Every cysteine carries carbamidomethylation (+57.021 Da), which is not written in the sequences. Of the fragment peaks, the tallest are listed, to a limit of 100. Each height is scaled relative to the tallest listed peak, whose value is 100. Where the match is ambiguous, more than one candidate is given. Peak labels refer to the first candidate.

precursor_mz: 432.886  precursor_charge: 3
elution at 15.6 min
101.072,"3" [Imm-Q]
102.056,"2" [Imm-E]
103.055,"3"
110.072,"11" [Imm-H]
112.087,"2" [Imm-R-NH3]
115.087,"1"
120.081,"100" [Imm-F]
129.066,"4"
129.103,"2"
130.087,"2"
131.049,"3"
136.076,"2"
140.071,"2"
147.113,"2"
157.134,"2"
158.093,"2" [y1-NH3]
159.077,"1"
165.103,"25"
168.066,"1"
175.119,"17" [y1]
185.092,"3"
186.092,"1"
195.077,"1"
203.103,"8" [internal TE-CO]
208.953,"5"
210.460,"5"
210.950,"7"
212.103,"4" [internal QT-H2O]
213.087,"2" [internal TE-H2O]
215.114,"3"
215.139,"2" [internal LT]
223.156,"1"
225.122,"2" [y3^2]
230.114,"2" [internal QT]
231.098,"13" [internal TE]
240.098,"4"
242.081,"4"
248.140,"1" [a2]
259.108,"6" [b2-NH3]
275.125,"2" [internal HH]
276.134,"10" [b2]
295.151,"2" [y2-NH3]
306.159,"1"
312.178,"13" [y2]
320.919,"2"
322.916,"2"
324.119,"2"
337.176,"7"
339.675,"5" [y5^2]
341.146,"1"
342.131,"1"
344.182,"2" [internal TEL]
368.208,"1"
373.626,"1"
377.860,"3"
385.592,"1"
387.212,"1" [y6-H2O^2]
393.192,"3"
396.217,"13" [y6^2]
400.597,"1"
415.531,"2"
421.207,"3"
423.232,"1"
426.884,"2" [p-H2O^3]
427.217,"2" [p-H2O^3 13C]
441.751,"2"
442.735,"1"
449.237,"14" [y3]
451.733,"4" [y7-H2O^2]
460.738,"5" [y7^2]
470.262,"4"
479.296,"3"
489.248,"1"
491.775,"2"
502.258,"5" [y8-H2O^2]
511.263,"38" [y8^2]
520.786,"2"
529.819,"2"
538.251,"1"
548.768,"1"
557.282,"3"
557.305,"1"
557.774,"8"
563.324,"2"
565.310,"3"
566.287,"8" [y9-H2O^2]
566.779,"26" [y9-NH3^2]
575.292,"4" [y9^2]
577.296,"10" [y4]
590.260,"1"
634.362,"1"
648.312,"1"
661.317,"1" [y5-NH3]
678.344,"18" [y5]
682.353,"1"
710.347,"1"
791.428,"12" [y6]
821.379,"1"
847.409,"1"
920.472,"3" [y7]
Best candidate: FQTELTQHHR
Assignment confidence: very strong, 99%
Lower-ranked matches: n/a
Modifications: none
Intensity explained: 70%
Bonds covered: 9 of 9
From protein: Zinc finger protein 546 (ZNF546, Q86UE3)
Taxon: Homo sapiens
Order taken from the database: none

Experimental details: Sample: Homo sapiens. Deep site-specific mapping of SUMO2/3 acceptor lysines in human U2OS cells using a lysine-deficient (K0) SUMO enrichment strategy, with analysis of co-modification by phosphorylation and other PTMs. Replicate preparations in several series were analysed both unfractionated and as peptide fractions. The sample: strain: U2OS; material: cells; method: Q Exactive HF; fraction: F3. Digestion was done with trypsin. Dissociation method: HCD.